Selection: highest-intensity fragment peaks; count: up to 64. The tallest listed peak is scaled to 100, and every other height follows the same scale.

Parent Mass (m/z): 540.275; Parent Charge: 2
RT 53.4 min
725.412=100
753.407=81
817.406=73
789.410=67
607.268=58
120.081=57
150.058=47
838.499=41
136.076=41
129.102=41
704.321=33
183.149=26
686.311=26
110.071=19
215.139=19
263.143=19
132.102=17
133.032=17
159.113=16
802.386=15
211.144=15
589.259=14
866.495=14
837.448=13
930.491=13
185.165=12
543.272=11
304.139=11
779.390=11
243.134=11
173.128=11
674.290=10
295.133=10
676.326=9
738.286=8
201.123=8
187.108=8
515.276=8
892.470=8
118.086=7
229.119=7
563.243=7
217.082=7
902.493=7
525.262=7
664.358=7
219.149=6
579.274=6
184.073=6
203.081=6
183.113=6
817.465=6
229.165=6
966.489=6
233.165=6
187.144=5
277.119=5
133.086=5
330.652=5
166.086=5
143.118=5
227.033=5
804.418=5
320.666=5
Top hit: MRM(ox)ATPLLM (prob. 0.60); M(ox)RMATPLLM (prob. 0.40)
Taxon: Homo sapiens
Fragment assignments, assuming the first: 150.058 [y1], 263.143 [y2], 295.133 [b5-H2O++], 304.139 [b5++], 543.272 [b5-CH4SO], 579.274 [a5], 589.259 [b5-H2O], 607.268 [b5], 676.326 [a6], 686.311 [b6-H2O], 704.321 [b6], 753.407 [b7-CH4SO], 789.410 [a7], 817.406 [b7], 866.495 [b8-CH4SO], 902.493 [a8], 930.491 [b8]

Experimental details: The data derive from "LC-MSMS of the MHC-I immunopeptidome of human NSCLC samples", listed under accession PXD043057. Biological source: Homo sapiens. Sample details: material: lung tumor tissue; clinical group: non-small cell lung carcinoma; extract: MHC class I immunoprecipitation (W6/32), eluted peptides. There was no protease digestion in this experiment. Instrument: orbitrap.